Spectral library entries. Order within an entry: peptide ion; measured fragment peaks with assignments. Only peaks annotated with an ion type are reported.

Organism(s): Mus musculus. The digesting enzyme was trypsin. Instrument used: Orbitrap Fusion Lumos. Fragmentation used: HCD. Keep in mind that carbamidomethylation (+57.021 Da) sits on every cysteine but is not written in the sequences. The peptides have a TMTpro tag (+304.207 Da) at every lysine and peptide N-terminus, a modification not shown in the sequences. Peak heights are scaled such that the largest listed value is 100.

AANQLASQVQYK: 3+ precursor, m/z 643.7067
101.071	11	Imm-Q
136.076	5	Imm-Y
216.098	16	int. SQ
228.134	6	int. QV
287.135	5	int. ASQ
305.215	18	cleaved tag
315.167	4	int. SQV
376.252	21	b1
447.289	20	b2
451.320	59	y1
561.332	20	b3
614.384	58	y2
661.398	6	a4
689.391	100	b4
724.430	5	y3-18
725.417	22	y3-17
742.443	34	y3
774.481	4	a5
802.476	29	b5
841.511	19	y4
873.511	18	b6
942.528	6	b7-18
960.545	6	b7
1056.603	5	y6
1088.602	5	b8
Conf.: 0.99

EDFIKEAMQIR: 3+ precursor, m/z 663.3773
120.081	48	Imm-F
158.092	18	y1-17
175.119	96	y1
271.176	14	y2-17
288.203	24	y2
305.215	51	cleaved tag
434.258	31	b1
549.284	96	b2
590.348	20	y7^2+
618.339	74	y5
621.373	28	b5^2+
657.706	17	precursor-17^3+
685.896	57	b6^2+
696.352	46	b3
720.423	100	y9^2+
721.414	71	b7^2+
747.384	30	y6
777.934	30	y10^2+
786.932	31	b8^2+
809.436	28	b4
842.457	21	b9-17^2+
850.965	51	b9^2+
1179.691	20	y7
Conf.: 0.99